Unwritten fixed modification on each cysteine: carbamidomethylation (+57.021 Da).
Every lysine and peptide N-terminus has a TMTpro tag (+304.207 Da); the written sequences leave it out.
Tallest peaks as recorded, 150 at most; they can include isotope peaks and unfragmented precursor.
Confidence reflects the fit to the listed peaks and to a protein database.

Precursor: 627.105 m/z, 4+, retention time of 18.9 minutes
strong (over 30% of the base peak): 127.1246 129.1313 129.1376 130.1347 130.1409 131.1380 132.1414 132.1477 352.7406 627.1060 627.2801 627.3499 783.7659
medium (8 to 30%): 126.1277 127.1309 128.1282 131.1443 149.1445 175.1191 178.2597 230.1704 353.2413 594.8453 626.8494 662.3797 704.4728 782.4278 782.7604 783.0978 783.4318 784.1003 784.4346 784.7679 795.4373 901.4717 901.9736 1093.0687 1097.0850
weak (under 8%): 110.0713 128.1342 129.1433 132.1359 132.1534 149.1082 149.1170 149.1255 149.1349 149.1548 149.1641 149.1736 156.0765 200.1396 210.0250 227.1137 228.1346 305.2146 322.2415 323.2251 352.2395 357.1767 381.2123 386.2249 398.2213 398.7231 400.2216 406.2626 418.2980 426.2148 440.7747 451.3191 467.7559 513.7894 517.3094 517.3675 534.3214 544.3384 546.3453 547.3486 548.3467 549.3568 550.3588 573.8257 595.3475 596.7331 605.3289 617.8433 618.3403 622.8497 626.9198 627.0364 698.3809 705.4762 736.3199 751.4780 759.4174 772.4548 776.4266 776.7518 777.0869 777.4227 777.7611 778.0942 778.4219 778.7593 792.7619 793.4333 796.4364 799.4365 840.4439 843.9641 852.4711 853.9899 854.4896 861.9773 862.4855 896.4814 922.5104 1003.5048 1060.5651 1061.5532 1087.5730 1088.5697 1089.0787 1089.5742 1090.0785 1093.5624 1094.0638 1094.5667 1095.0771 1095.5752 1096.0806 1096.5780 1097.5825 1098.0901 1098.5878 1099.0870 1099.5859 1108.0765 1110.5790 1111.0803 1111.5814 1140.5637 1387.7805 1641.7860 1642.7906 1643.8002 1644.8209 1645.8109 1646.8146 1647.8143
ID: TQQHYYEKDPKR [99%]
Mods: only the fixed ones
Chemical formula: C94[13C]21H180N24[15N]6O31
Cleavages seen: 8 of 11
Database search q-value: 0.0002
Order not fixed by the main ion series: Y6-K8, P10-K11
Annotated peaks: 352.7406 y3++, 129.1376 reporter ion, 130.1347 reporter ion, 132.1414 reporter ion, 627.1060 precursor++++, 131.1380 reporter ion, 127.1246 reporter ion, 129.1313 reporter ion, 132.1477 reporter ion, 130.1409 reporter ion, 131.1443 reporter ion, 128.1282 reporter ion, 127.1309 reporter ion, 901.4717 b9++, 126.1277 reporter ion, 901.9736 b9++ iso1, 704.4728 y3, 175.1191 y1, 353.2413 y3++ iso1, 662.3797 b3, 110.0713 H immonium, 777.7611 b11+++, 778.7593 b11+++ iso3, 305.2146 whole tag, 853.9899 y8++, 778.0942 b11+++ iso1, 778.4219 b11+++ iso2, 406.2626 b1, 534.3214 b2, 622.8497 precursor-NH3++++, 854.4896 y8++ iso1, 400.2216 b4++, 128.1342 reporter ion, 799.4365 b4, 772.4548 y7++, 705.4762 y3 iso1, 132.1534 reporter ion, 132.1359 reporter ion, 843.9641 b8++, 840.4439 internal-YEKD, 922.5104 y9++, 129.1433 reporter ion

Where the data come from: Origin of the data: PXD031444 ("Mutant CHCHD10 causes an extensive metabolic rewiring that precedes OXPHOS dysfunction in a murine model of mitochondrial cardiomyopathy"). Species sampled: Mus musculus. Sample conditions: material: heart. Proteolytic enzyme: trypsin. For these measurements the instrument was Orbitrap Fusion Lumos and fragmentation was done by HCD.